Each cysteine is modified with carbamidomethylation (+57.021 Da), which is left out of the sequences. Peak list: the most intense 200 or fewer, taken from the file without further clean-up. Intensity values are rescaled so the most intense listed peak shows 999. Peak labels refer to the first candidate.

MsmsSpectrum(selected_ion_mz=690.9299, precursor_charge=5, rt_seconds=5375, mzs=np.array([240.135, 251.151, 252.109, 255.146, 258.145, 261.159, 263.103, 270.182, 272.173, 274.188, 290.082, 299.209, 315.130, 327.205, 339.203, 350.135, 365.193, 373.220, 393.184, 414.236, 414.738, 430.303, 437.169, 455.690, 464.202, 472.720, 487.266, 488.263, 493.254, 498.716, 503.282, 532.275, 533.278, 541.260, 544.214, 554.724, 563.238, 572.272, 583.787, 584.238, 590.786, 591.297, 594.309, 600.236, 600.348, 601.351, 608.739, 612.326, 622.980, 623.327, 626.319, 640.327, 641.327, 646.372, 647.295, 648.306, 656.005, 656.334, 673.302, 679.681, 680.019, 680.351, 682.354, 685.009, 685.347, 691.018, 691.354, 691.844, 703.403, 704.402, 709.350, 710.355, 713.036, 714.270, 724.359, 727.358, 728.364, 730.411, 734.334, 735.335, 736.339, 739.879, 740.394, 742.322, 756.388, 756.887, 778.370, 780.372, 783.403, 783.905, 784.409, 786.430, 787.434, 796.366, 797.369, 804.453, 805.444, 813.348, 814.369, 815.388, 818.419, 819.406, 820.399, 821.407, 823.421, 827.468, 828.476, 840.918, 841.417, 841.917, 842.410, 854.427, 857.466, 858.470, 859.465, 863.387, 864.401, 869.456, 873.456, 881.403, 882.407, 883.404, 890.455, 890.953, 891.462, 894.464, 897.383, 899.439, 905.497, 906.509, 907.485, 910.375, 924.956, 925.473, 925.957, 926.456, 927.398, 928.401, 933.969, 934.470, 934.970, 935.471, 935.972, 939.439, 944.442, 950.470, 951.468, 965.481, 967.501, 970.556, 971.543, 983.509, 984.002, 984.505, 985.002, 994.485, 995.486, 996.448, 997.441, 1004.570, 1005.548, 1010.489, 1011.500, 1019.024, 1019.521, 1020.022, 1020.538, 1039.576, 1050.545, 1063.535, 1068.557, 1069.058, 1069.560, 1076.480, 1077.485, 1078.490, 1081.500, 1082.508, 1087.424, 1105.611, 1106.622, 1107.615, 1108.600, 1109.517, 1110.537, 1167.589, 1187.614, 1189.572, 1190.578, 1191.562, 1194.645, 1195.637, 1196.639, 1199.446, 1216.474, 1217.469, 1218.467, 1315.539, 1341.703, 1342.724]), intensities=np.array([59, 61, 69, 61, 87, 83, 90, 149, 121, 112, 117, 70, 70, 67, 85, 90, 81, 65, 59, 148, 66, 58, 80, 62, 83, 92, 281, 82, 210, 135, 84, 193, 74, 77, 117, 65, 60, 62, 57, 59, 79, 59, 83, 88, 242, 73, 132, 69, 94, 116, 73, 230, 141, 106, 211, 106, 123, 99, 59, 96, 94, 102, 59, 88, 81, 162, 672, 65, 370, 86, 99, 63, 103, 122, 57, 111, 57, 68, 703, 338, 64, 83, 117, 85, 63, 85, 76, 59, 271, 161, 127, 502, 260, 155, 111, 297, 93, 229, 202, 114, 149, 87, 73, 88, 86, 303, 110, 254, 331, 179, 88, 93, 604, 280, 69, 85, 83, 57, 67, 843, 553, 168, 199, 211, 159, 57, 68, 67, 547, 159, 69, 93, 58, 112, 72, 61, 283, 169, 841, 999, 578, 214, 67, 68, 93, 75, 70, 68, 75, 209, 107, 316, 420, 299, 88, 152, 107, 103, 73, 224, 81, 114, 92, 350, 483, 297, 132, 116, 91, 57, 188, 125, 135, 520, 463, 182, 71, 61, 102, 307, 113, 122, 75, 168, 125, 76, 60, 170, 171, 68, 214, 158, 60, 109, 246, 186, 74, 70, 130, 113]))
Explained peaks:
272.173,y2
373.220,y3
487.266,y4
600.348,y5
786.430,y6
857.466,y7
970.556,y8
1107.615,y9
1194.645,y10
1341.703,y11
739.879,y12^2+
783.403,y13^2+
840.918,y14^2+
890.455,y15^2+
933.969,y16^2+
622.980,y16^3+
983.509,y17^2+
656.005,y17^3+
1019.024,y18^2+
679.681,y18^3+
1068.557,y19^2+
315.130,b3
813.348,b7
927.398,b8
464.202,b8^2+
1087.424,b9
544.214,b9^2+
1216.474,b10
608.739,b10^2+
1315.539,b11
255.146,y2-NH3
924.956,y16-H2O^2+
910.375,b8-NH3
455.690,b8-NH3^2+
1199.446,b10-NH3
600.236,b10-NH3^2+
734.334,b13-H2O^2+
240.135,int(AVS-H2O)
251.151,int(HL)
258.145,int(AVS)
270.182,int(VVA)
290.082,int(CE)
601.351,y5 isotope
656.334,y17^3+ isotope
680.019,y18^3+ isotope
680.351,y18^3+ 2nd isotope
783.905,y13^2+ isotope
784.409,y13^2+ 2nd isotope
787.434,y6 isotope
841.417,y14^2+ isotope
841.917,y14^2+ 2nd isotope
858.470,y7 isotope
890.953,y15^2+ isotope
891.462,y15^2+ 2nd isotope
928.401,b8 isotope
934.470,y16^2+ isotope
934.970,y16^2+ 2nd isotope
935.471,y16^2+ 3rd isotope
984.002,y17^2+ isotope
984.505,y17^2+ 2nd isotope
985.002,y17^2+ 3rd isotope
1019.521,y18^2+ isotope
1020.022,y18^2+ 2nd isotope
1069.058,y19^2+ isotope
1069.560,y19^2+ 2nd isotope
1217.469,b10 isotope
1218.467,b10 2nd isotope
Possible sequences:
  ANEFHDVNCEVVAVSVDSHFSHLAWINTPR, firm, 99%
Molecular formula: C152H224N44O47S
Intensity explained: 46%
From protein: Thioredoxin-dependent peroxide reductase, mitochondrial (PRDX3, P30048)
Position in protein: 119-148
Organism: Homo sapiens
Neutral mass: 3449.613 Da
Stretches of unproven order: A1-E3, F4-V7, P29-R30
Apparently also in the isolation window: HNIQFSSFDIFSDEEVR, 3+, precursor 690.66. Ions: b2 252.109, y2 274.188, b3 365.193, b4 493.254, y4 532.275, b5 640.327, b6 727.358, y7 881.403, y8 994.485, b9 1076.480, y9 1109.517, b10 1189.572

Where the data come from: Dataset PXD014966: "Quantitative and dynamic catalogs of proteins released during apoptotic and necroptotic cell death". The sample originates from Homo sapiens. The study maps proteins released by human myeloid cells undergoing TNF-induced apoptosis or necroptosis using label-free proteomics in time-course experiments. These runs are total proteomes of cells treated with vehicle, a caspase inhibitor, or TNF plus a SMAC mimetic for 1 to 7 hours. Sample conditions: time: 7 h; method: label-free. Enzyme used for proteolysis: trypsin. Note that fragmentation was by HCD.